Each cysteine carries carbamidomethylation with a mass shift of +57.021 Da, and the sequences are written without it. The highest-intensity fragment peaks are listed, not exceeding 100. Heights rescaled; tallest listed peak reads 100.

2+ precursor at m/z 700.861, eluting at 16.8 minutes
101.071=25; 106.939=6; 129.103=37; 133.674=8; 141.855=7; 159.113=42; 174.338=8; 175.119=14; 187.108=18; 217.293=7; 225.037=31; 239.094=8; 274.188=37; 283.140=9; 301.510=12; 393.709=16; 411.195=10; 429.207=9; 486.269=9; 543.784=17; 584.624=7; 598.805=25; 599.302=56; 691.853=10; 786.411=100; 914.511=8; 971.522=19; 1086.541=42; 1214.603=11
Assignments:
| m/z | ion |
|---|---|
| 175.119 | y1 +R |
| 274.188 | y2 +V |
| 786.411 | y7 |
| 393.709 | y7^2+ |
| 914.511 | y8 +K |
| 971.522 | y9 +G |
| 486.269 | y9^2+ |
| 1086.541 | y10 +D |
| 543.784 | y10^2+ |
| 1214.603 | y11 +Q |
| 187.108 | b2 +SV |
| 598.805 | y11-H2O^2+ |
| 599.302 | y11-NH3^2+ |
| 159.113 | a2 |
| 691.853 | p-H2O^2+ |
| 429.207 | internal-QDGK |
| 101.071 | imm. Q |
Match: SVQDGKPQTGEVR
Reliability: confident
Other candidates: none close
Monoisotopic mass: 1399.7056 Da; Bond coverage: 7 of 12; Observed mass: 1399.707 Da; Order not shown by the fragments: S1-V2, P7-E11

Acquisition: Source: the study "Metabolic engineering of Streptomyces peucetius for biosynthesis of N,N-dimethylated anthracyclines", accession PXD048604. organism=Streptomyces peucetius subsp. caesius. Proteins were digested with trypsin. The mass spectrometer used was Q Exactive HF, with HCD as the fragmentation method.